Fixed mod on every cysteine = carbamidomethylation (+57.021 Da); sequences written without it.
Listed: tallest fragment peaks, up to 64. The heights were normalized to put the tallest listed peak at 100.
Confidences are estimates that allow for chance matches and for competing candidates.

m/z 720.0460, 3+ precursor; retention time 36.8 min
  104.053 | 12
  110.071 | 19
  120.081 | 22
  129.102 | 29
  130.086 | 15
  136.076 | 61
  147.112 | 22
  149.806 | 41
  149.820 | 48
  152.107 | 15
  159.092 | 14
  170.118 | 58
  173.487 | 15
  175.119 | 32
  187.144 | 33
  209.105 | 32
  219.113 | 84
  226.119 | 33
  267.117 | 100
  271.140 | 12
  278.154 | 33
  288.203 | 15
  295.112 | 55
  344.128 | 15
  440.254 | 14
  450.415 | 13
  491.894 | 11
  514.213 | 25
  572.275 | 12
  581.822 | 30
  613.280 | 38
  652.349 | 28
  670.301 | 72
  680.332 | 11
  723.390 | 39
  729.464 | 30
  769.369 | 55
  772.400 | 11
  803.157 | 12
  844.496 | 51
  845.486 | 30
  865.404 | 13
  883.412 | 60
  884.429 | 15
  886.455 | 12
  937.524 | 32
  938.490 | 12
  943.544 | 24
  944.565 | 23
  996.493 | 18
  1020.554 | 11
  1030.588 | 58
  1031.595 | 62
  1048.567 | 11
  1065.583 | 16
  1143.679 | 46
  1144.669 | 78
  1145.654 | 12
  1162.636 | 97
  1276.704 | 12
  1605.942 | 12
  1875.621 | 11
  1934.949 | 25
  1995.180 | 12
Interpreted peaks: 147.11 is y1+, 278.15 is y2+, 652.35 is y6+, 723.39 is y7+, 937.52 is y8+, 1065.58 is y9+, 1162.64 is y10+, 581.82 is y10++, 209.11 is b2+, 514.21 is b5+, 613.28 is b6+, 670.30 is b7+, 769.37 is b8+, 883.41 is b9+, 996.49 is b10+, 129.10 is y1-H2O+, 130.09 is y1-NH3+, 865.40 is b9-H2O+, 271.14 is internal GVN, 440.25 is internal PQK[+86.0368], 104.05 is Imm-M, 110.07 is Imm-H, 120.08 is Imm-F
Matches:
1. AHSSMVGVNLPQK[+86.0368]AGGFLMK (0.90)
Modified residues: hydroxyisobutyrylation on K13 | Chemical formula: C95H156N26O27S2 | Calculated mass: 2157.1075 Da | Precursor mass error: +4.0 ppm | Share of listed intensity explained: 37% | Bonds covered: 13 of 19 | Protein: Phosphoglycerate kinase 1 (Pgk1, P09411) | Residues: 172-191 | Measured neutral mass: 2157.116 Da | Order not fixed by the main ion series: A1-H2, S3-M5, G15-L18

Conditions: The analysed material came from Mus musculus. Protein cleavage by trypsin. The instrument was Q Exactive Plus, and the fragmentation method was HCD.